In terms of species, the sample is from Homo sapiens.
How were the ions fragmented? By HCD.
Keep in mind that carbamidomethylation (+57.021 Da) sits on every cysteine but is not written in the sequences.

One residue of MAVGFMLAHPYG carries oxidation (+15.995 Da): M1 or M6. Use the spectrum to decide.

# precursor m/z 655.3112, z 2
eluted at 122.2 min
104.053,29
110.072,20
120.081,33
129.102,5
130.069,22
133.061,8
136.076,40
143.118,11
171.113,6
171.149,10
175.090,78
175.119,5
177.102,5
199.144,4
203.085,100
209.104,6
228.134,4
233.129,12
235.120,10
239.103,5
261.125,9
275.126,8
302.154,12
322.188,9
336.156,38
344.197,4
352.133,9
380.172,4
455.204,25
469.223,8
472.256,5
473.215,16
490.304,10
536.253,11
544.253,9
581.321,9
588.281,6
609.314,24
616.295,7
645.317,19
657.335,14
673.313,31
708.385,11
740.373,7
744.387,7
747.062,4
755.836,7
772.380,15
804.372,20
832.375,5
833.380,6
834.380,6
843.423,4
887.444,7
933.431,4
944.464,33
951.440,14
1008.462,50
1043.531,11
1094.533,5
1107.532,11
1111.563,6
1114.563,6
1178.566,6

Localized to M6: MAVGFM[Oxidation]LAHPYG. M6 accounts for b2 at 203.085, y7 at 804.372 and y9 at 1008.462, which M1 cannot do.

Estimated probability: 0.99
Ion assignments: y2 +YG (239.103), y3 +P (336.156), y4 +H (473.215), y5 +A (544.253), y6 +L (657.335), y7 +M[Oxidation] (804.372), y8 +F (951.440), y9 +G (1008.462), y10 +V (1107.532), y11 +A (1178.566), b2 +MA (203.085), b3 +V (302.154), y4-H2O (455.204), y7-CH4SO (740.373), y8-CH4SO (887.444), y9-CH4SO (944.464), y10-CH4SO (1043.531), y11-CH4SO (1114.563), a2 (175.090), internal AV-CO (143.118), internal AV (171.113), internal AH (209.104), internal AVG (228.134), internal PY-CO (233.129), internal HP (235.120), internal PY (261.125), internal LAH (322.188), internal GFM[Oxidation] (352.133), internal M[Oxidation]LAH (469.223), immonium M (104.053), immonium H (110.072), immonium F (120.081), immonium Y (136.076)